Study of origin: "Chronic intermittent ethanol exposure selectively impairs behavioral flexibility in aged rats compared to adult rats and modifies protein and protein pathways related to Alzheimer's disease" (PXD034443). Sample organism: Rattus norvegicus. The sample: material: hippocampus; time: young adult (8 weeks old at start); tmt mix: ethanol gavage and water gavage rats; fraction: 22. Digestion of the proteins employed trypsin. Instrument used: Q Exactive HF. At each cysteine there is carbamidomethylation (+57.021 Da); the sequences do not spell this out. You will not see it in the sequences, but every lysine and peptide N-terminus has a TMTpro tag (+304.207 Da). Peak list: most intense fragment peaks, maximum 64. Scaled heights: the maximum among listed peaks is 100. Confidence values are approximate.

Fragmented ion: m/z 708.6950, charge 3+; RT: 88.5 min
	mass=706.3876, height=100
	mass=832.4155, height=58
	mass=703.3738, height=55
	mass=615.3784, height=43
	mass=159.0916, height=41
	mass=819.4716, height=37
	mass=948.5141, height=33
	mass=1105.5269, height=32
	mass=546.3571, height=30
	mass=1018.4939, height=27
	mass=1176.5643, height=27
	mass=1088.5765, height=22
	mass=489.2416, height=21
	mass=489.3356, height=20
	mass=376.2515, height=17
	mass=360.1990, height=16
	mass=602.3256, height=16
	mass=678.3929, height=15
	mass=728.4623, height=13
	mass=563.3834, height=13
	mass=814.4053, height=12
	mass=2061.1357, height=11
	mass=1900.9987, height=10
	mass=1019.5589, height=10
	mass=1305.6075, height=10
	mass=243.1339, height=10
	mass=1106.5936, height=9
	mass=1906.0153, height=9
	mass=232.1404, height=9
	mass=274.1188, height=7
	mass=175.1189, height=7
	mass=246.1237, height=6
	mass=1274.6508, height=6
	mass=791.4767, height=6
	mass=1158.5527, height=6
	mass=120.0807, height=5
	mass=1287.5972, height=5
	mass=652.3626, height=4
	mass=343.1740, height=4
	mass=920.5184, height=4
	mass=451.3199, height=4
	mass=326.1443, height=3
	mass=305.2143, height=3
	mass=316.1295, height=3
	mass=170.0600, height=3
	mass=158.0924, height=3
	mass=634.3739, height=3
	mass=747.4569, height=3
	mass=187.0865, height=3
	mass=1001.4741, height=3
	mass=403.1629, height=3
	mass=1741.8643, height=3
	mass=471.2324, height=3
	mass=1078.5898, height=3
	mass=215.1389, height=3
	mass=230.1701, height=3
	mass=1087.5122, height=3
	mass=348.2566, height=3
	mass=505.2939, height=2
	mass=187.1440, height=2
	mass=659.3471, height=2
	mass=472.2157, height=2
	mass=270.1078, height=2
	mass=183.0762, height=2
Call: ALGCLEASWETIEQGR - high
Modified residues: only the fixed ones
Mass error: -0.5 ppm
Cleavages seen: 15 of 15
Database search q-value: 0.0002
Precursor neutral mass: 2123.063 Da
Residues the ladder does not order: none
Identified fragments: 706.39: b4, 832.42: y7, 703.37: y6, 159.09: imm(W), 819.47: b5, 948.51: b6, 1105.53: y9, 546.36: b3, 1018.49: y8, 1176.56: y10, 1088.58: b8-H2O, 489.24: y4, 489.34: b2, 376.25: b1, 360.20: y3, 602.33: y5, 678.39: a4, 814.41: y7-H2O, 1019.56: b7, 1305.61: y11, 243.13: internal LE, 1106.59: b8, 232.14: y2, 274.12: internal SW, 175.12: y1, 246.12: internal SW-CO, 1274.65: b9-H2O, 791.48: a5, 1158.55: y10-H2O, 1287.60: y11-H2O, 343.17: y3-NH3, 920.52: a6, 305.21: intact tag, 316.13: internal WE, 158.09: y1-NH3, 1001.47: y8-NH3, 403.16: internal CLE, 471.23: y4-H2O, 1078.59: a8, 215.14: internal TI, 1087.51: y9-H2O, 348.26: a1, 187.14: internal TI-CO, 472.22: y4-NH3